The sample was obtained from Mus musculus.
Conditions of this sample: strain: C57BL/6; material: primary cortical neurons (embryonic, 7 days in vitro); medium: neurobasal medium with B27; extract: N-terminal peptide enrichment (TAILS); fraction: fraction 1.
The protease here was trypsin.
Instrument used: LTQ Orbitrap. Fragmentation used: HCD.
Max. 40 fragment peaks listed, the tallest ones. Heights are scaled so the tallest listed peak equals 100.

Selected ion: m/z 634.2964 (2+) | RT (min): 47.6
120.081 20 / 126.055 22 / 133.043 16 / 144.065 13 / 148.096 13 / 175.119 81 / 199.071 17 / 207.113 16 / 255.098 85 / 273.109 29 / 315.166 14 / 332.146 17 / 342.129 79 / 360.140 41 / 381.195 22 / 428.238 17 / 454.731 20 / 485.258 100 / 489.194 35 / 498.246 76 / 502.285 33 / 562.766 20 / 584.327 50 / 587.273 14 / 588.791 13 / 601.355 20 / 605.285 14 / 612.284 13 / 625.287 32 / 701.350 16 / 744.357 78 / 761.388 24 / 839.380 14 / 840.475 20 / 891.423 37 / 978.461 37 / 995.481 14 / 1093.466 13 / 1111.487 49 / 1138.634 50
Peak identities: 175.119 y1 +R, 502.285 y5, 601.355 y6 +V, 761.388 y7 +C(cam), 381.195 y7(2+), 454.731 y8(2+) +F, 995.481 y9 +S, 498.246 y9(2+), 562.766 y10(2+) +E, 144.065 b1 +(ac)-T, 273.109 b2 +E, 360.140 b3 +S, 1093.466 b10, 428.238 y4-17, 485.258 y5-17, 584.327 y6-17, 744.357 y7-17, 891.423 y8-17, 978.461 y9-17, 255.098 b2-18, 342.129 b3-18, 489.194 b4-18, 332.146 a3, 625.287 p-18(2+), 120.081 F immonium, 133.043 C(cam) immonium
What it could be:
* (ac)-TESFC(cam)VGGGRR [very high]
Formula: C51H82N18O18S
Theoretical neutral mass: 1266.5775 Da
Share of listed intensity explained: 78%
Cleavages seen: 7 of 10
Protein match: Zinc finger protein 512B (Zfp512b, B7ZCR6)
Location: 2-12
Organism: Mus musculus
Measured neutral mass: 1266.578 Da
Residues whose order the peaks leave open: G7-R10